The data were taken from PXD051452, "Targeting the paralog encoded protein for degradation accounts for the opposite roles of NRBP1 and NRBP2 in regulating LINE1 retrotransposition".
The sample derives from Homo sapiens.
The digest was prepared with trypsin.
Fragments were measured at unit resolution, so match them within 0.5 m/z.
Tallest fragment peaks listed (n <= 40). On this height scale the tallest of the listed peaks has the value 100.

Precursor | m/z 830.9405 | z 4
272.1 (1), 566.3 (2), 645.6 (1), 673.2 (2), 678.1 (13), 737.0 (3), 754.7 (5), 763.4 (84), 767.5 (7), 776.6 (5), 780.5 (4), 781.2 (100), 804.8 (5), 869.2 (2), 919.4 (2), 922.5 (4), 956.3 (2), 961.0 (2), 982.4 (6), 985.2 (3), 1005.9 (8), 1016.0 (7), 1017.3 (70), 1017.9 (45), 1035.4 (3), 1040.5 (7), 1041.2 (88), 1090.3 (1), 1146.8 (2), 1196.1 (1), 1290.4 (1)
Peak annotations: y5+ = 566.3; y19+++ = 678.1; y25+++ = 922.5; y27+++ = 985.2; y19++ = 1016.0; y28+++ = 1017.3; y29+++ = 1041.2
Ranking:
1. TVAPSTC[Carbamidomethyl]SKPTC[Carbamidomethyl]PPPE[Methyl]LLGGPSVFIFPPKPK (25%)
2. something unlisted (75%)
Observed mass: 3319.733 Da